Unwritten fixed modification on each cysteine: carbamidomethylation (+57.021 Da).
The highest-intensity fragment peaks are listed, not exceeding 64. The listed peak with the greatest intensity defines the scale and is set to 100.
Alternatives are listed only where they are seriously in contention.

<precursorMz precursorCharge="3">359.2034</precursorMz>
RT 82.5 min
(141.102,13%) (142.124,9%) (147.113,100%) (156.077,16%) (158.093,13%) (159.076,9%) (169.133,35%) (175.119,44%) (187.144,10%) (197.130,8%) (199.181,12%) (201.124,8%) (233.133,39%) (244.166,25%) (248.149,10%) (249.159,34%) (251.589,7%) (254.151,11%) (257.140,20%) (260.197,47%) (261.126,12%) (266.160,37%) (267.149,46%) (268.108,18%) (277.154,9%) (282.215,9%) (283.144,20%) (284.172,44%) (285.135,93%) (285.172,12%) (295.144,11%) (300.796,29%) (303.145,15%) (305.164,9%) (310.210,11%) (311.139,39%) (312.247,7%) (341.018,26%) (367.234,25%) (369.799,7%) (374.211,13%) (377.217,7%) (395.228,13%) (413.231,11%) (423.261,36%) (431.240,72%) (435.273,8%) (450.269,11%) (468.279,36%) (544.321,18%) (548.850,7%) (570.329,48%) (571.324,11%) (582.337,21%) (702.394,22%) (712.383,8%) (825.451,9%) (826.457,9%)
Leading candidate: M(ox)LIGTIFHK (0.99)
Modifications: oxidation on M1
Formula: C50H82N12O12S
Calculated mass: 1074.5896 Da
Error: -1.1 ppm
Cleavages seen: 5 of 8
From protein: Serum paraoxonase/lactonase 3 (Pon3, Q68FP2)
Residues: 340-348
Organism: Rattus norvegicus
Neutral mass: 1074.588 Da
Residues the ladder does not order: M1-L2, G4-T5, I6-F7
Peak labels: y1 at 147.11; y2 at 284.17; y4 at 544.32; y6 at 702.39; b2 at 261.13; b3 at 374.21; y2-18 at 266.16; y3-18 at 413.23; b2-64 at 197.13; b3-64 at 310.21; b4-64 at 367.23; b5-64 at 468.28; a2 at 233.13

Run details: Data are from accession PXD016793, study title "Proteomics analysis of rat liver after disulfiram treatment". The biological source of the sample is Rattus norvegicus. The proteins underwent trypsin digestion. The instrument in this experiment was Q Exactive; ions were fragmented by HCD.